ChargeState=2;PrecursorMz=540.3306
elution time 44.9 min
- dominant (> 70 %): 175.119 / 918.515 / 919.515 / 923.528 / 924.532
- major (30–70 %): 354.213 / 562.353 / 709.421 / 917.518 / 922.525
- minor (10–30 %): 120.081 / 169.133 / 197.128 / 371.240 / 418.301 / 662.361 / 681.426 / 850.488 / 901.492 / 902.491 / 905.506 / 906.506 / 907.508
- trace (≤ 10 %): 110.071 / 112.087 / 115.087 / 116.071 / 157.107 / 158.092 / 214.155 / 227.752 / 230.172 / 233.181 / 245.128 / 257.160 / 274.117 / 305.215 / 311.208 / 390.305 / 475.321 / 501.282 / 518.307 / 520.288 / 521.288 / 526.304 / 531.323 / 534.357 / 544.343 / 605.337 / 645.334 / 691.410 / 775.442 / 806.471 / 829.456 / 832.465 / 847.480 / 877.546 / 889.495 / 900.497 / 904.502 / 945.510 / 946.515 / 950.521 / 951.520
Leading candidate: (+304.21)-LGSFPVR, firm
Modified residues: a TMTpro tag on the N-terminus
Molecular formula: C44[13C]7H83N11[15N]2O12
Share of listed intensity explained: 36%
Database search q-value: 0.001
Organism: Homo sapiens
Precursor neutral mass: 1078.647 Da
Residues the ladder does not order: none
Ion assignments:
- y1, 175.119
- b4, 709.421
- y3-NH3, 354.213
- b3, 562.353
- imm(F), 120.081
- y3, 371.240
- a4, 681.426
- y6, 662.361
- b1, 418.301
- b4-H2O, 691.410
- b3-H2O, 544.343
- y4-NH3, 501.282
- b2, 475.321
- whole tag, 305.215
- y1-NH3, 158.092
- y2-NH3, 257.160
- y4, 518.307
- a1, 390.305
- imm(R-NH3), 112.087
- a3, 534.357
- y5, 605.337
- y6-NH3, 645.334
- b5, 806.471
- y1-H2O, 157.107
- parent-H2O++, 531.323

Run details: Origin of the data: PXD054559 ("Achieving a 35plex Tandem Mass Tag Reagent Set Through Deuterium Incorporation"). Taxon: Homo sapiens. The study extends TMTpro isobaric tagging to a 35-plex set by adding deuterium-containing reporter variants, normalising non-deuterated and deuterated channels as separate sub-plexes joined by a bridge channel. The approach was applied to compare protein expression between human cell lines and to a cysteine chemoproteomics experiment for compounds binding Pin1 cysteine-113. The sample: material: cells. Enzyme: trypsin. Fragmentation was done with HCD.